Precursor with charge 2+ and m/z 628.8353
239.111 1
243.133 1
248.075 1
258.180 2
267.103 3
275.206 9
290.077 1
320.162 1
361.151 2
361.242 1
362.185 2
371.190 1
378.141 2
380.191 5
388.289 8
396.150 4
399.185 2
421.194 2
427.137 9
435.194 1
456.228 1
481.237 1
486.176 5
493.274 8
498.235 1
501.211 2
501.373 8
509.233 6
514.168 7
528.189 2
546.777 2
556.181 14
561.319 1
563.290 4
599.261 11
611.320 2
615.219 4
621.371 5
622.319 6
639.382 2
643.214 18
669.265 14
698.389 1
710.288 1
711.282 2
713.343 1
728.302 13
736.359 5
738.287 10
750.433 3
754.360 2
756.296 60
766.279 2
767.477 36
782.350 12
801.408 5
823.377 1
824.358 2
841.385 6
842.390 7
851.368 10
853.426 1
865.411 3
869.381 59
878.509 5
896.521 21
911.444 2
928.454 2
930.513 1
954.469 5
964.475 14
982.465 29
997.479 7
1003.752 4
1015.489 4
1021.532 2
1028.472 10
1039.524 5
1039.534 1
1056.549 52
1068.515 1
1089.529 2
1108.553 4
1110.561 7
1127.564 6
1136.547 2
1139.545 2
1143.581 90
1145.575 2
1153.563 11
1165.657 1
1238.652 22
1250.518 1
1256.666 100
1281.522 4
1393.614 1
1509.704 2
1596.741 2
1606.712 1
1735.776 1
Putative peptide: C(+57.02)TDHLEILKK
Estimated confidence: 0.85
Lower-ranked matches: C(+57.02)TDHELILKK, probability 0.05
Formula: C54H93N15O17S
Calculated monoisotopic mass: 1255.6595 Da
Precursor error: -2.7 ppm
Intensity explained: 41%
Peaks accounted for, assuming the first: 1256.666 prec; 756.296 b6; 869.381 b7; 982.465 b8; 728.302 a6; 738.287 b6-H2O; 851.368 b7-H2O; 275.206 y2; 501.373 y4; 388.289 y3; 493.274 internal-HLEI; 1110.561 b9; 514.168 b4; 841.385 a7; 954.469 a8; 380.191 internal-HLE; 486.176 a4; 546.777 b9-H2O 2+; 258.180 y2-NH3; 435.194 b7 2+

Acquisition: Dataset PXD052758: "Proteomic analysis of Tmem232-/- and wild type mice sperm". Sample: Mus musculus. Sample conditions: material: sperm from caudal epididymis; time: 8 weeks old; multiplexed genotypes: Tmem232 knockout and wild type. The digesting enzyme was trypsin. Measurements were performed with timsTOF Pro as the instrument. These are deconvoluted peaks, so an ion of higher charge, the precursor included, can appear at its 1+ m/z.